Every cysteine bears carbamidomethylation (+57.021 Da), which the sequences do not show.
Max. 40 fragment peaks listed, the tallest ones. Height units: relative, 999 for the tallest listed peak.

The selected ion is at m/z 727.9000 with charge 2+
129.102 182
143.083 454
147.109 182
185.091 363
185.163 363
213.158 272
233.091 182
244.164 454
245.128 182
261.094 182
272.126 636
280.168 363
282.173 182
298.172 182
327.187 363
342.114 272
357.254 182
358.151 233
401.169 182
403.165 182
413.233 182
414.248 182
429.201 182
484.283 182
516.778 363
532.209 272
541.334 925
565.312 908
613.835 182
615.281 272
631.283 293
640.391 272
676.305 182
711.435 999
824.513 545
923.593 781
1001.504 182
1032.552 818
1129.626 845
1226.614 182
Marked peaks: 244.164 y2 +PK | 357.254 y3 +L | 541.334 y5 +PS | 640.391 y6 +V | 711.435 y7 +A | 824.513 y8 +I | 923.593 y9 +V | 143.083 b2 +AA | 272.126 b3 +E | 403.165 b4 +M | 532.209 b5 +E | 631.283 b6 +V | 129.102 y1-H2O | 185.091 int(PS)
Interpretation: AAEMEVIAVPSLPK (confident)
PTMs: none
Molecular formula: C65H111N15O20S
Mass error: +0.3 ppm
Explained intensity: 46%
Backbone bonds with an ion: 10 of 13
Protein match: riboflavin kinase (LOC101507425, A0A1S2YIH3)
Order not shown by the fragments: P10-S11, P13-K14

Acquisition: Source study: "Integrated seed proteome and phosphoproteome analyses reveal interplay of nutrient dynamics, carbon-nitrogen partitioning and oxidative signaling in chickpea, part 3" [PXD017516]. The sample originates from Cicer arietinum. The peptides come from proteins digested with trypsin. For these measurements the instrument was TripleTOF 6600.